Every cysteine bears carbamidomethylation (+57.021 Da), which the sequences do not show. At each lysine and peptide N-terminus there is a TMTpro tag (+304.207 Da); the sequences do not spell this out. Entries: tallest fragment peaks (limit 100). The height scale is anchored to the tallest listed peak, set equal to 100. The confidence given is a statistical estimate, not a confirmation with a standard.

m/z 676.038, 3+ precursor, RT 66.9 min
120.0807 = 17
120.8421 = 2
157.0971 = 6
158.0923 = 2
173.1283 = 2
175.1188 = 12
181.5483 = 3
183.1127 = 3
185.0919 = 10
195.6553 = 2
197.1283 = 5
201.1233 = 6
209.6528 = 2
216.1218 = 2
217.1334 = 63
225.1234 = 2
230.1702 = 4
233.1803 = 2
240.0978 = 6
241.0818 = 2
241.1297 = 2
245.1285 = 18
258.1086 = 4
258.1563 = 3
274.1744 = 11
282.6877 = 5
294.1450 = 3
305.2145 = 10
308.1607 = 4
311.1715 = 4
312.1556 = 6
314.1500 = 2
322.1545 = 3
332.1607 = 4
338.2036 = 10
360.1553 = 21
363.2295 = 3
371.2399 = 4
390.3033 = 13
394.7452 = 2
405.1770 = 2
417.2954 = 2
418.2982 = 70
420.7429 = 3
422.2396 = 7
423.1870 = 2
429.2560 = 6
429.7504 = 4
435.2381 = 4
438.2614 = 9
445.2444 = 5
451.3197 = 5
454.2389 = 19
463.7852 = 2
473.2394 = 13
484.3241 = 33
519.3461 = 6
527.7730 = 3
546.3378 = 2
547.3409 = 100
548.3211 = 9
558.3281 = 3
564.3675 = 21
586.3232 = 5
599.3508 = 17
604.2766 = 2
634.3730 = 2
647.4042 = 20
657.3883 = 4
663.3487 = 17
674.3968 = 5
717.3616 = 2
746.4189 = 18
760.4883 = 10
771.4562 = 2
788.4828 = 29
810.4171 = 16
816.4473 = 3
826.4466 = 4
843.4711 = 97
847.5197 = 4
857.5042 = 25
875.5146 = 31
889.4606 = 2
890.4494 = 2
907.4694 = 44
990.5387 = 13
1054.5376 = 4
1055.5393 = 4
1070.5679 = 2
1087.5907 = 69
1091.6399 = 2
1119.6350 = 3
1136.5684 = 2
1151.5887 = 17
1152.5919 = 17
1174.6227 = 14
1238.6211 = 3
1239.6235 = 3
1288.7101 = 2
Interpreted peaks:
y1 +R 175.1188
y2 +M[Oxidation] 322.1545
y3 +I 435.2381
y4 +L 548.3211
y5 +D 663.3487
y6 +F 810.4171
y7 +P 907.4694
y7++ 454.2389
y8 +F 1054.5376
y8++ 527.7730
y9 +P 1151.5887
y10 +S 1238.6211
b1 +L 418.2982
b2 +E 547.3409
b4 +QI 788.4828
b5 +S 875.5146
b7 +PF 1119.6350
y1-NH3 158.0923
y2-CH4SO 258.1563
y3-CH4SO 371.2399
y4-CH4SO 484.3241
y5-CH4SO 599.3508
y6-CH4SO 746.4189
y7-CH4SO 843.4711
y7-H2O 889.4606
y7-NH3 890.4494
y7-CH4SO++ 422.2396
y8-CH4SO 990.5387
y9-CH4SO 1087.5907
y10-CH4SO 1174.6227
b3-H2O 657.3883
b4-NH3 771.4562
b5-H2O 857.5042
a1 390.3033
a2 519.3461
a3 647.4042
a4 760.4883
a5 847.5197
a7 1091.6399
internal-SP-CO 157.0971
internal-IS-CO 173.1283
internal-IS-H2O 183.1127
internal-SP 185.0919
internal-IS 201.1233
internal-PF-CO 217.1334
internal-EQ-H2O 240.0978
internal-PF 245.1285
internal-EQ 258.1086
internal-SPF-H2O 314.1500
internal-SPF 332.1607
internal-PFD 360.1553
internal-ISPF 445.2444
internal-PFDL 473.2394
internal-PFDLI 586.3232
internal-PFPFD 604.2766
internal-PFPFDL 717.3616
Imm-F 120.0807
tag ion 305.2145
y8 isotope 1055.5393
y9 isotope 1152.5919
y10 isotope 1239.6235
Proposed sequence: LEQISPFPFDLIM[Oxidation]R (very high, 99%)
Theoretical neutral mass: 2025.0930 Da; Share of listed intensity explained: 86%; From protein: 2-oxoglutarate dehydrogenase-like, mitochondrial (Ogdhl, E9Q7L0); Residues: 935-948; Residues whose order the peaks leave open: Q3-I4

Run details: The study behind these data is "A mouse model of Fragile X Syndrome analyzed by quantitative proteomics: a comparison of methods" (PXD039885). Biological source: Mus musculus. The study compares seven quantitative proteomics strategies (label-free DDA, BoxCar, DIA, and several TMTpro methods including MS2, SPS-MS3, real-time search and complementary ion quantification) on cerebellum from wild type and Fmr1 knockout mice, a model of Fragile X Syndrome. Four biological replicates per genotype, each pooled from three mice, were prepared. In TMT runs all samples of both genotypes are multiplexed in one run. Recorded for this sample: material: cerebellum; tmt mix: wild type and Fmr1 knockout. The digest was prepared with trypsin. How were the spectra acquired? On Orbitrap Eclipse, using HCD.